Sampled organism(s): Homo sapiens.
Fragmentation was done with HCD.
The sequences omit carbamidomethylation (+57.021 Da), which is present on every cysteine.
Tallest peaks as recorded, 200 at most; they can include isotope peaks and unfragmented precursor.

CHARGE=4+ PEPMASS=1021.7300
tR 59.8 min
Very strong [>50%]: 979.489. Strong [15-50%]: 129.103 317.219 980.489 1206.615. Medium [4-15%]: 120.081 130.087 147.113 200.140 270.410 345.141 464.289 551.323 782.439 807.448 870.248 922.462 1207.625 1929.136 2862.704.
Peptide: SAKPDVALLDTQDVENMSDDDGWQFVNLGDQQSFGIK at M+1
Reliability: moderate, 80%
Precursor neutral mass: 4082.891 Da (M+1 peak)
Assignments:
979.489,y9
980.489,y9 isotope
1206.615,y11
317.219,y3
129.103,y1-H2O
922.462,y8
147.113,y1
1207.625,y11 isotope
464.289,y4
120.081,imm F
551.323,y5
200.140,int. AK
807.448,y7
345.141,int. DTQ
782.439,b8
130.087,y1-NH3